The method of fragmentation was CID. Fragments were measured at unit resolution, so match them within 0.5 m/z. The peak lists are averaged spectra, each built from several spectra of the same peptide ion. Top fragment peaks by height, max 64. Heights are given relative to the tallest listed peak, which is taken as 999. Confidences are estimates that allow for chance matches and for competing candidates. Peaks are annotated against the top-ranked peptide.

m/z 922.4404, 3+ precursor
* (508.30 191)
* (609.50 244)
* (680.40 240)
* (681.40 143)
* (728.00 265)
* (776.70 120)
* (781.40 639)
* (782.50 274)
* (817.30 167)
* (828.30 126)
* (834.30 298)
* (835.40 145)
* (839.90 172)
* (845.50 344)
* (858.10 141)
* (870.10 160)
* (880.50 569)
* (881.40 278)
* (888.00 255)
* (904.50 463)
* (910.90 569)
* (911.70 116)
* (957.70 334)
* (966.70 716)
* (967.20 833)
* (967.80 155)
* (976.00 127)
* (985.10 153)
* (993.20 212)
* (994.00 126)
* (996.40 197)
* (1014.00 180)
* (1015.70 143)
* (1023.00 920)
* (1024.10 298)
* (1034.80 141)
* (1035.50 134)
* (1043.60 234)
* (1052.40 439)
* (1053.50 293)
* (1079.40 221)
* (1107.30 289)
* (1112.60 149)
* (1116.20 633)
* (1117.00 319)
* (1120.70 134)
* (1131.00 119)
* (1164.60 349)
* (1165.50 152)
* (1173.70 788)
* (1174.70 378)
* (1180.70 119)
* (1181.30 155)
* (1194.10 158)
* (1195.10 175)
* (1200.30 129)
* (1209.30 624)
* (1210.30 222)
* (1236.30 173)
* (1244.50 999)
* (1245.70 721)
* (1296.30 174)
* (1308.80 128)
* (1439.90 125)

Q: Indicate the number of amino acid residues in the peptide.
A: Peptide length = 25 residues.

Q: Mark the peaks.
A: 508.30 (y3) | 609.50 (y4) | 680.40 (y5) | 781.40 (y6) | 1052.40 (y9) | 1180.70 (y10) | 966.70 (y18^2+) | 1023.00 (y19^2+) | 1116.20 (y20^2+) | 1173.70 (y21^2+) | 1209.30 (y22^2+) | 1244.50 (y23^2+) | 834.30 (b7) | 993.20 (b19^2+) | 1043.60 (b20^2+) | 1079.40 (b21^2+) | 1296.30 (b24^2+) | 1035.50 (y9-NH3) | 817.30 (b7-NH3) | 1120.70 (b22-H2O^2+) | 1194.10 (b23-H2O^2+) | 880.50 (y7 or y16^2+) | 782.50 (y6 isotope) | 835.40 (b7 isotope) | 1053.50 (y9 isotope)

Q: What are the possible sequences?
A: YNAADWIATAHLNGSQGDVTATFWR 99%

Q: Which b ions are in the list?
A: b7, b19, b20, b21 and b24.

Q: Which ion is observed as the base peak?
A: The annotation at m/z 1244.50 is y23^2+, which stands for the last 23 residues (AADWIATAHLNGSQGDVTATFWR), charge 2+.